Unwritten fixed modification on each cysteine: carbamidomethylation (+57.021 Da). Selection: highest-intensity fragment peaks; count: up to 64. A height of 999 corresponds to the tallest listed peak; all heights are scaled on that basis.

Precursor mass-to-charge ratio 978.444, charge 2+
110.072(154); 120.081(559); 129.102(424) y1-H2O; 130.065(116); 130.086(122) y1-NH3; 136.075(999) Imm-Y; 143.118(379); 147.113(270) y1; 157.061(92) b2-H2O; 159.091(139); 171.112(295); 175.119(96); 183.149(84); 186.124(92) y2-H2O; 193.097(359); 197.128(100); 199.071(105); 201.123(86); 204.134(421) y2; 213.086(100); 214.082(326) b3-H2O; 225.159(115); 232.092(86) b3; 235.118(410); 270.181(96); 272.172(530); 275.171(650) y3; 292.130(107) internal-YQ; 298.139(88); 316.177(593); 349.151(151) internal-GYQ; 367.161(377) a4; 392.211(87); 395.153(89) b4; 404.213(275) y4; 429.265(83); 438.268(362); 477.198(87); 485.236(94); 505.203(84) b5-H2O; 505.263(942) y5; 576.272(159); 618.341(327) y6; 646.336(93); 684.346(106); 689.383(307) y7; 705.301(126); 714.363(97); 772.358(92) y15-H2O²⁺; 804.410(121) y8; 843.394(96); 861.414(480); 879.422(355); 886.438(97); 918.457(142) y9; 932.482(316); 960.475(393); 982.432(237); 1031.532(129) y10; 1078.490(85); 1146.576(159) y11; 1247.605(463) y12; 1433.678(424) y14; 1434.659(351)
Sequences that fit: {"SSGYQGETDLNDAITEAGK": "99%"}
Modifications: none | Theoretical neutral mass: 1954.8756 Da | Bond coverage: 15 of 18 | Source protein: Sorting nexin-9 (SNX9, Q9Y5X1) | Protein positions: 451-469 | Observed mass: 1954.873 Da | Stretches of unproven order: S1-G3, G6-E7

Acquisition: The origin of the sample is Homo sapiens. Fragmented using HCD.